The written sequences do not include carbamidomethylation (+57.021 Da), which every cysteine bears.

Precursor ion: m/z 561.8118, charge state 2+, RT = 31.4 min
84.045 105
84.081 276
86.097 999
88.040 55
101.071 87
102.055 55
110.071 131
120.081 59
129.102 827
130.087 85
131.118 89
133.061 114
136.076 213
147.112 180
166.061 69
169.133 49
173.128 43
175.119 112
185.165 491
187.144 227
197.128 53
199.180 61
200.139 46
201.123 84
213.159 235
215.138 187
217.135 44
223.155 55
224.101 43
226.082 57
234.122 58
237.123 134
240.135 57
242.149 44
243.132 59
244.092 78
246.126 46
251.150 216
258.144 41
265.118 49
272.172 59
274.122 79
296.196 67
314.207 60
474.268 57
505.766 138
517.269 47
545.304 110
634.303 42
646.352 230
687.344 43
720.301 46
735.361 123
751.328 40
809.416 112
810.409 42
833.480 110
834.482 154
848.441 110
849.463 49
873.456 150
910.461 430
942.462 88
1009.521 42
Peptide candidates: {"IVTYTATTPR": "99%"}
PTMs: none; Molecular formula: C50H83N13O16; Theoretical neutral mass: 1121.6081 Da; Protein's organism: Nasonia vitripennis; Order not fixed by the main ion series: I1-V2
Fragment annotation:
| m/z | ion |
|---|---|
| 86.097 | imm L/I |
| 185.165 | a2 |
| 910.461 | y8 |
| 213.159 | b2 |
| 646.352 | y6 |
| 136.076 | imm Y |
| 175.119 | y1 |
| 809.416 | y7 |
| 545.304 | y5 |
| 296.196 | b3-H2O |
| 314.207 | b3 |
| 272.172 | y2 |
| 474.268 | y4 |

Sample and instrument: Derived from Nasonia vitripennis. Digestion enzyme: trypsin. MS instrument: Q Exactive HF.